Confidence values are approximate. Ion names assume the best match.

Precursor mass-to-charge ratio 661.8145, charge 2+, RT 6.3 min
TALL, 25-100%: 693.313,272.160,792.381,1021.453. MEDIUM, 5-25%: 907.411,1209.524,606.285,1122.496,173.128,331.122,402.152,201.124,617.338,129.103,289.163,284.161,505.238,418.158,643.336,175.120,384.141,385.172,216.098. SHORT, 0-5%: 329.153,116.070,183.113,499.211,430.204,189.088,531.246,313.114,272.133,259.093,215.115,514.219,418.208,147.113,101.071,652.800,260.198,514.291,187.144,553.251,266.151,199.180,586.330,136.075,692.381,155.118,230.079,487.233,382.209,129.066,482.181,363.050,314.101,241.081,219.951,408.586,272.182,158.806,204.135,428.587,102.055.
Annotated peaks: 102.055 (E immonium); 173.128 (a2); 175.120 (y1); 183.113 (b2-H2O); 189.088 (int ST); 201.124 (b2); 216.098 (int TN); 230.079 (int ND); 272.133 (y2-NH3); 284.161 (b3-H2O); 289.163 (y2); 418.158 (int STND); 418.208 (y3); 487.233 (y4-H2O); 505.238 (y4); 514.219 (b5-NH3); 531.246 (b5); 553.251 (y10-NH3²⁺); 606.285 (y5); 652.800 (precursor-H2O²⁺); 693.313 (y6); 792.381 (y7); 907.411 (y8); 1021.453 (y9); 1122.496 (y10); 1209.524 (y11)
Hits:
  ISTNDVSTSENR (99%)
Modifications: none
Chemical formula: C51H87N17O24
Theoretical neutral mass: 1321.6110 Da
Share of listed intensity explained: 65%
Bond coverage: 11 of 11
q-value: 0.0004
From protein: PH domain-containing protein (DDB_G0268384, Q55FY1)
Position in protein: 836-847
Organism: Dictyostelium discoideum
Measured neutral mass: 1321.614 Da
Order taken from the database: none

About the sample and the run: The study covers Dictyostelium discoideum and Salmonella enterica subsp. enterica serovar Typhimurium str. 14028S. Experimental condition: fraction: gel slice 3. The peptides come from proteins digested with trypsin. The mass spectrometer used was Q Exactive, with HCD as the fragmentation method.